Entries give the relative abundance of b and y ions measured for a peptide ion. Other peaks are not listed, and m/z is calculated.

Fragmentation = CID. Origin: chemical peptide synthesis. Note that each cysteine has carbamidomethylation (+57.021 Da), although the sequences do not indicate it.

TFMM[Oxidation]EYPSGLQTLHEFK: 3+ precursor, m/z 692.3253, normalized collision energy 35
249.12 [5] b2
294.18 [2] y2
380.16 [2] b3
527.20 [3] b4
560.28 [2] y4
628.84 [11] y11++
656.24 [5] b5
673.37 [2] y5
710.37 [14] y12++
774.89 [23] y13++
819.31 [2] b6
826.88 [2] b14++
848.41 [39] y14++
891.40 [3] b15++
902.47 [2] y7
913.93 [100] y15++
964.93 [1] b16++
987.46 [1] y16++
1256.66 [3] y11

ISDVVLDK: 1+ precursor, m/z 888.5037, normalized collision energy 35
262.14 [10] y2
316.15 [19] b3
375.22 [70] y3
415.22 [43] b4
474.29 [49] y4
514.29 [100] b5
573.36 [77] y5
627.37 [33] b6
688.39 [25] y6
742.40 [47] b7
775.42 [14] y7

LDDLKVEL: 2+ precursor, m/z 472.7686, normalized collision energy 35
229.12 [100] b2
261.14 [2] y2
344.15 [15] b3
358.71 [4] y6++
360.21 [7] y3
407.22 [53] b7++
416.23 [8] y7++
457.23 [9] b4
488.31 [17] y4
585.32 [6] b5
601.39 [12] y5
684.39 [9] b6
716.42 [71] y6
813.44 [43] b7
831.45 [17] y7

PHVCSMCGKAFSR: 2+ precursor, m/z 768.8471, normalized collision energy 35
235.12 [50] b2
262.15 [2] y2
334.19 [12] b3
409.22 [10] y3
480.26 [25] y4
494.22 [6] b4
522.24 [4] y9++
581.25 [6] b5
602.26 [8] y10++
608.35 [4] y5
638.28 [8] b11++
651.79 [65] y11++
665.37 [25] y6
681.79 [2] b12++
712.29 [12] b6
720.32 [100] y12++
825.40 [27] y7
872.32 [12] b7
929.34 [4] b8
956.44 [21] y8
1043.48 [35] y9
1057.44 [19] b9
1128.47 [8] b10
1203.51 [98] y10
1275.54 [6] b11
1302.58 [77] y11
1362.58 [4] b12

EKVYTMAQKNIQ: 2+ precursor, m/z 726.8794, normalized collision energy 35
258.14 [5] b2
260.16 [5] y2
357.21 [16] b3
374.20 [3] y3
467.24 [5] y8++
502.30 [30] y4
520.28 [13] b4
540.28 [3] b9++
597.30 [15] b10++
598.31 [12] y10++
621.32 [17] b5
630.36 [27] y5
653.84 [100] b11++
662.36 [23] y11++
701.39 [26] y6
752.36 [6] b6
823.40 [9] b7
832.43 [21] y7
933.48 [38] y8
951.46 [15] b8
1079.56 [14] b9
1096.55 [33] y9
1193.60 [6] b10
1195.61 [19] y10
1306.68 [27] b11

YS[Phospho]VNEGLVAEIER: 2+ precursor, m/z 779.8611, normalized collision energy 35
304.16 [13] y2
331.07 [9] b2
358.70 [1] y6++
417.25 [26] y3
430.14 [3] b3
508.27 [1] y9++
544.18 [6] b4
546.29 [100] y4
565.30 [4] y10++
614.83 [14] y11++
617.33 [91] y5
673.22 [12] b5
698.33 [15] y12++
716.39 [76] y6
829.48 [12] y7
843.33 [4] b7
886.50 [43] y8
942.40 [12] b8
1013.43 [2] b9
1015.54 [11] y9
1129.58 [19] y10
1142.48 [7] b10
1228.65 [6] y11
1255.56 [5] b11
1384.60 [3] b12
1395.65 [1] y12

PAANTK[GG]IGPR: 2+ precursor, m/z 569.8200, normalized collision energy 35
169.10 [10] b2
175.12 [6] y1
240.13 [17] b3
272.17 [27] y2
329.19 [100] y3
354.18 [14] b4
393.24 [5] y6++
405.73 [2] b7++
442.28 [77] y4
450.26 [4] y7++
455.22 [7] b5
482.76 [1] b9++
485.78 [28] y8++
521.29 [24] y9++
684.42 [36] y5
697.36 [28] b6
785.46 [39] y6
810.45 [59] b7
867.47 [22] b8
899.51 [45] y7
964.52 [2] b9
970.54 [71] y8
1041.58 [13] y9

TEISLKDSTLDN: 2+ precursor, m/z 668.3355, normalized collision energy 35
231.10 [44] b2
248.09 [27] y2
344.18 [41] b3
361.17 [8] y3
394.21 [1] b7++
431.21 [12] b4
462.22 [12] y4
488.25 [2] b9++
496.75 [4] y9++
544.30 [27] b5
544.80 [6] b10++
549.25 [6] y5
553.29 [42] y10++
602.31 [100] b11++
617.81 [3] y11++
787.42 [6] b7
792.37 [59] y7
874.45 [18] b8
905.46 [24] y8
975.50 [30] b9
992.49 [78] y9
1088.58 [79] b10
1105.57 [55] y10
1203.61 [33] b11

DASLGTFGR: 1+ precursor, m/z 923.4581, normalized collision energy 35
537.28 [2] y5
650.36 [2] y6
737.39 [4] y7
808.43 [100] y8

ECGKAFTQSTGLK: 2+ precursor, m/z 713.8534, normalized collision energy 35
505.30 [17] y5
546.23 [8] b5
569.32 [17] y11++
633.36 [17] y6
649.33 [42] y12++
734.40 [50] y7
881.47 [75] y8
952.51 [100] y9
1137.63 [25] y11

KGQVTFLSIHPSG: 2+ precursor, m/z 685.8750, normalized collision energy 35
260.12 [34] y3
314.18 [1] b3
397.18 [10] y4
413.25 [5] b4
479.75 [4] y9++
510.27 [7] y5
514.30 [3] b5
556.32 [41] b10++
593.32 [6] y11++
597.30 [11] y6
604.84 [7] b11++
621.83 [1] y12++
648.36 [20] b12++
661.37 [3] b6
710.38 [5] y7
774.45 [11] b7
857.45 [8] y8
861.48 [6] b8
958.50 [15] y9
974.57 [38] b9
1057.57 [5] y10
1111.63 [100] b10
1185.63 [1] y11
1242.65 [9] y12